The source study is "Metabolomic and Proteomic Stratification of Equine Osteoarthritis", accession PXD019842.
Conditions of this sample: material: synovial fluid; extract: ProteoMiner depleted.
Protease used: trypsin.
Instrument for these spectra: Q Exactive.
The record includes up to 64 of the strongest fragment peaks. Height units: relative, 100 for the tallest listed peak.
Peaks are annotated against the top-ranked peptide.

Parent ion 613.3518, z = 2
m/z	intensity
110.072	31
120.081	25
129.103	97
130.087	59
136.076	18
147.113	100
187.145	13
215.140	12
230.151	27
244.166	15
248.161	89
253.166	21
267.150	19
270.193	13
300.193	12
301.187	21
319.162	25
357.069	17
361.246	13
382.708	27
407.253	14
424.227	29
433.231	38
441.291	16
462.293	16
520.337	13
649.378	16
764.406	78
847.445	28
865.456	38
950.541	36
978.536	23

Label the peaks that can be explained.
y1 147.113
y2 248.161
y3 361.246
y4 462.293
b2 270.193
b3 407.253
b4 520.337
b5 649.378
b6 764.406
b6++ 382.708
b7 865.456
b7++ 433.231
b8 978.536
y1-H2O 129.103
y1-NH3 130.087
y2-H2O 230.151
b2-NH3 253.166
b7-H2O 847.445
b7-H2O++ 424.227
a8 950.541
internal TL-CO 187.145
internal TL 215.140
imm. H 110.072

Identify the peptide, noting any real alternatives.
1. LRHLEDTLTK - high

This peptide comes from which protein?
Serpin family A member 1 (SERPINA1, A0A5F5PZ87), residues 307 to 316.

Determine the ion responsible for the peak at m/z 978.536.
The peak at m/z 978.536 is b8: the first 8 residues (LRHLEDTL), charge 1+.

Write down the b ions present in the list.
b2, b3, b4, b5, b6, b7 and b8.